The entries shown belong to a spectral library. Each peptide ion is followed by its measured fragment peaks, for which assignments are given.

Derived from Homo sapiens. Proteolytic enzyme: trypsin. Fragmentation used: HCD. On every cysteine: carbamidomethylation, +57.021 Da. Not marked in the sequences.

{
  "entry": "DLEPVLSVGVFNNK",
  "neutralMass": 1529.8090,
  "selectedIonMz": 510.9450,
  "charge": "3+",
  "m_z": [102.055, 108.846, 115.505, 120.081, 129.102, 130.086, 133.086, 137.508, 141.066, 147.112, 157.098, 157.133, 159.113, 169.134, 173.128, 183.113, 185.165, 197.128, 199.180, 201.124, 226.120, 227.102, 227.177, 229.118, 240.089, 244.129, 248.163, 261.156, 262.117, 276.064, 280.166, 310.212, 323.139, 358.164, 368.699, 375.198, 379.232, 393.249, 421.243, 522.268, 551.307, 554.282, 555.278, 570.842, 594.842, 621.334, 623.303, 652.345, 661.337, 678.357, 709.395, 736.379, 754.391, 777.416, 864.457, 929.501, 977.549, 1511.917],
  "intensity": [0.04, 0.03, 0.03, 0.25, 0.52, 0.04, 0.04, 0.03, 0.03, 0.06, 0.06, 0.03, 0.19, 0.31, 0.04, 0.06, 0.04, 0.28, 0.13, 1.00, 0.06, 0.07, 0.04, 0.29, 0.03, 0.07, 0.03, 0.20, 0.03, 0.05, 0.07, 0.14, 0.04, 0.13, 0.04, 0.18, 0.14, 0.04, 0.04, 0.59, 0.03, 0.07, 0.04, 0.06, 0.03, 0.17, 0.05, 0.04, 0.06, 0.71, 0.04, 0.13, 0.06, 0.14, 0.23, 0.15, 0.05, 0.04],
  "assignment": ["imm(E)", "", "", "imm(F)", "y1-H2O", "y1-NH3", "", "", "", "y1", "VG internal", "", "", "PV-CO internal", "", "", "", "PV internal", "", "a2", "", "EP internal", "", "b2", "", "y2-NH3", "", "y2", "FN internal", "", "", "PVL internal", "", "b3", "", "y3", "", "", "", "y4", "", "b5", "", "", "", "y5", "", "", "y6-NH3", "y6", "", "", "b7", "", "y8", "", "y9", ""]
}
Conf.: 99%

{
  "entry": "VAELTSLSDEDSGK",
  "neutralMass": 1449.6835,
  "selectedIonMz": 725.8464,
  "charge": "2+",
  "m_z": [110.072, 129.102, 136.076, 143.118, 171.098, 171.113, 175.119, 197.128, 201.087, 201.123, 204.134, 215.139, 225.099, 225.122, 243.133, 258.107, 266.150, 272.159, 284.159, 291.166, 299.060, 300.155, 314.172, 326.171, 344.181, 351.174, 361.181, 377.182, 383.191, 385.245, 397.207, 401.201, 406.194, 413.245, 415.218, 424.220, 496.277, 498.249, 514.286, 517.222, 535.239, 583.306, 597.322, 622.781, 631.787, 650.262, 716.845, 737.293, 768.355, 839.379, 850.379, 866.402, 867.396, 919.404, 937.411, 965.471, 1020.453, 1038.458, 1133.521, 1151.541, 1262.570, 1280.578, 1282.602, 1351.619],
  "intensity": [0.03, 0.08, 0.06, 0.28, 0.02, 0.63, 0.02, 0.05, 0.14, 0.05, 0.03, 0.13, 0.02, 0.03, 0.06, 0.02, 0.02, 0.03, 0.05, 0.17, 0.03, 0.64, 0.11, 0.05, 0.02, 0.06, 0.03, 0.02, 0.06, 0.08, 0.07, 0.03, 0.10, 0.09, 0.02, 0.02, 0.05, 0.03, 0.07, 0.02, 0.12, 0.06, 0.02, 0.02, 0.05, 0.18, 0.05, 0.68, 0.03, 0.03, 0.36, 0.02, 0.02, 0.05, 0.89, 0.06, 0.06, 1.00, 0.03, 0.40, 0.05, 0.18, 0.02, 0.10],
  "assignment": ["", "y1-H2O", "", "a2", "", "b2", "", "LT-H2O internal", "AE internal", "SL internal", "y2", "LT internal", "", "EL-H2O internal", "EL internal", "", "", "a3", "", "y3", "", "b3", "AEL internal", "ELT-H2O internal", "ELT internal", "", "", "", "", "", "", "", "y4", "", "AELT internal", "", "b5-H2O", "", "b5", "y5-H2O", "y5", "b6-H2O", "", "", "y12-H2O++", "y6", "parent-H2O++", "y7", "", "", "y8", "", "", "y9-H2O", "y9", "", "y10-H2O", "y10", "", "y11", "y12-H2O", "y12", "", "y13"]
}
Conf.: 99%